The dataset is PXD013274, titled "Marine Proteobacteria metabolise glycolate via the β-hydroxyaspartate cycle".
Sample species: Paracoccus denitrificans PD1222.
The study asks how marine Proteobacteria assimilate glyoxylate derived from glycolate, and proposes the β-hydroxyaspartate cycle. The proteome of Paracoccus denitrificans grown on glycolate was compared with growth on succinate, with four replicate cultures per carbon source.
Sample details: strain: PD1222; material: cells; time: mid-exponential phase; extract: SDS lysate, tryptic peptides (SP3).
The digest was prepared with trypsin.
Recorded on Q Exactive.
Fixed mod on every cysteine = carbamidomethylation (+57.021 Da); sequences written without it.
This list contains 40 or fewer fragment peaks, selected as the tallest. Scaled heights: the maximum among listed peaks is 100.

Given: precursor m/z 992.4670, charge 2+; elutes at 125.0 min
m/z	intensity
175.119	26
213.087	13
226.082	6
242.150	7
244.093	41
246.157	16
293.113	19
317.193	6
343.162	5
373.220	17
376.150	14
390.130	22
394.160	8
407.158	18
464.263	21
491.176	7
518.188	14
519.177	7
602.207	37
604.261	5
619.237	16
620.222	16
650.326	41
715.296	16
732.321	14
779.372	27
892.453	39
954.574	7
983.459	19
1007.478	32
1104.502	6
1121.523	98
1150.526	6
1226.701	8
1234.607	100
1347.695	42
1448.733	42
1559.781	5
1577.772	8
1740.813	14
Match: QDYETLLNDLEGEFAAR
ID confidence: 0.99
Modifications: none | Formula: C86H130N22O32 | Theoretical neutral mass: 1982.9222 Da | Error: -1.4 ppm | Matched intensity: 84% | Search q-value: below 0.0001 | Measured neutral mass: 1982.919 Da
Marked peaks: 175.12: y1, 246.16: y2, 317.19: y3, 464.26: y4, 650.33: y6, 779.37: y7, 892.45: y8, 1007.48: y9, 1121.52: y10, 1234.61: y11, 1347.70: y12, 1448.73: y13, 1577.77: y14, 244.09: b2, 407.16: b3, 1104.50: y10-NH3, 1559.78: y14-H2O, 226.08: b2-H2O, 390.13: b3-NH3, 518.19: b4-H2O, 519.18: b4-NH3, 619.24: b5-H2O, 620.22: b5-NH3, 732.32: b6-H2O, 983.46: p-H2O^2+, 293.11: YE internal, 343.16: LND internal, 376.15: YET-H2O internal, 394.16: YET internal